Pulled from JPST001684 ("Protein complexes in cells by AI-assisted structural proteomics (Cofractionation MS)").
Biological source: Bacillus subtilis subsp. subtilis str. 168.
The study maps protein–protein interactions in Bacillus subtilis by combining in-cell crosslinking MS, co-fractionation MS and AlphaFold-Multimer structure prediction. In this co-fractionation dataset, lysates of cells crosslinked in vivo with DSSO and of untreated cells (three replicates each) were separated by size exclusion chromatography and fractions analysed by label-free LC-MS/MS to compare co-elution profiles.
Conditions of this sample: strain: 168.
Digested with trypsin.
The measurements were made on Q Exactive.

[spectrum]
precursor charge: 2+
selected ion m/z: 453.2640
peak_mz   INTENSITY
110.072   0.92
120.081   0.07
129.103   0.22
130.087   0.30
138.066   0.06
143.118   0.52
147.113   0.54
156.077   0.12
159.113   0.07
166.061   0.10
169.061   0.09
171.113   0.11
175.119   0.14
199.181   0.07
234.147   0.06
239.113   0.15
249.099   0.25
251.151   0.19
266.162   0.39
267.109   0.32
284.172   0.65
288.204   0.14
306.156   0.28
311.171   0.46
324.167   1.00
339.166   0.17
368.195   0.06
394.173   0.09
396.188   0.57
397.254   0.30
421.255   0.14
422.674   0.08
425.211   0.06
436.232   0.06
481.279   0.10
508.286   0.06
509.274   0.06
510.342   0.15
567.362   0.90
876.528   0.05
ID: [Gln->pyro-Glu]-QGGLGIIHK
Certainty: near certain
Modifications: cyclisation to pyroglutamate on the N-terminus
Precursor error: +0.4 ppm
Matched intensity: 68%
Bond coverage: 6 of 8
Protein: Inosine-5'-monophosphate dehydrogenase (guaB, P21879)
Neutral mass: 904.513 Da
Order not shown by the fragments: Q1-G2, G3-L4
Assignments: 147.113 is y1, 284.172 is y2, 397.254 is y3, 510.342 is y4, 567.362 is y5, 169.061 is b2, 339.166 is b4, 396.188 is b5, 509.274 is b6, 129.103 is y1-H2O, 130.087 is y1-NH3, 266.162 is y2-H2O, 311.171 is a4, 368.195 is a5, 481.279 is a6, 143.118 is int GL-CO, 171.113 is int GL, 251.151 is int IH, 421.255 is int GIIH, 110.072 is imm(H)